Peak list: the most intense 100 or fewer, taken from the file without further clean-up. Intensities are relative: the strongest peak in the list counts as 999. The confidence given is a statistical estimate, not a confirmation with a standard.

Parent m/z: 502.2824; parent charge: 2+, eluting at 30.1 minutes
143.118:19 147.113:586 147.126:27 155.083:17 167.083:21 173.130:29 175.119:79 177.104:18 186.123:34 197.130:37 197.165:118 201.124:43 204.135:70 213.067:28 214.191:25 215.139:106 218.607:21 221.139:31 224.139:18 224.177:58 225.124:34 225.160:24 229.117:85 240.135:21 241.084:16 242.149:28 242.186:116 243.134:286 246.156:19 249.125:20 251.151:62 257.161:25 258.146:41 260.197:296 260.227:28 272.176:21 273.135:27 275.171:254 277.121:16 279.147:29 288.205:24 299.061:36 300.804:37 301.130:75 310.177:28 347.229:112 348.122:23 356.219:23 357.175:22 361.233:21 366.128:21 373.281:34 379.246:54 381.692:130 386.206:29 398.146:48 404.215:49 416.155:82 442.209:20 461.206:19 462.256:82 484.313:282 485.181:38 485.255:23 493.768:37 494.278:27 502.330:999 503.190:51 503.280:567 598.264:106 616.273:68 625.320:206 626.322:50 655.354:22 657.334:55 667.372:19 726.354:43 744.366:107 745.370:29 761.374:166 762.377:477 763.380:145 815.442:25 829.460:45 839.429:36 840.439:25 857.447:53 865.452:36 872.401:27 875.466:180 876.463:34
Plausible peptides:
1) KIHYDSIK	firm
Modified residues: none
Molecular formula: C46H74N12O13
Calculated monoisotopic mass: 1002.5498 Da
Share of listed intensity explained: 43%
Cleavages seen: 7 of 7
Measured neutral mass: 1002.550 Da
Stretches of unproven order: none
Identified fragments: [(147.11, "y1"), (260.20, "y2"), (347.23, "y3"), (462.26, "y4"), (625.32, "y5"), (762.38, "y6"), (381.69, "y6^2"), (875.47, "y7"), (242.19, "b2"), (379.25, "b3"), (657.33, "b5"), (744.37, "b6"), (857.45, "b7"), (224.18, "b2-H2O"), (225.16, "b2-NH3"), (361.23, "b3-H2O"), (726.35, "b6-H2O"), (214.19, "a2"), (829.46, "a7"), (493.77, "prec-NH3^2"), (173.13, "int. SI-CO"), (201.12, "int. SI"), (251.15, "int. IH"), (273.14, "int. HY-CO"), (301.13, "int. HY"), (366.13, "int. YDS"), (416.16, "int. HYD"), (503.19, "int. HYDS"), (626.32, "y5 13C"), (745.37, "b6 13C"), (763.38, "y6 13C"), (876.46, "y7 13C")]

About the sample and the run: Species: Rattus norvegicus. Liver homogenized in sodium deoxycholate buffer, reduced/alkylated (TCEP, chloroacetamide), trypsin digested, SDB-RPS StageTip cleanup; nanoLC C18 120 min gradient, Q Exactive HF-X DDA top20 HCD positive mode; MaxQuant LFQ. Sample conditions: strain: Sprague-Dawley; material: liver; treatment: none (standard diet alone); dose: 0 mg/kg body weight; medium: standard diet; time: 12 weeks. The proteins were cleaved with trypsin. Tandem mass spectra were obtained by HCD.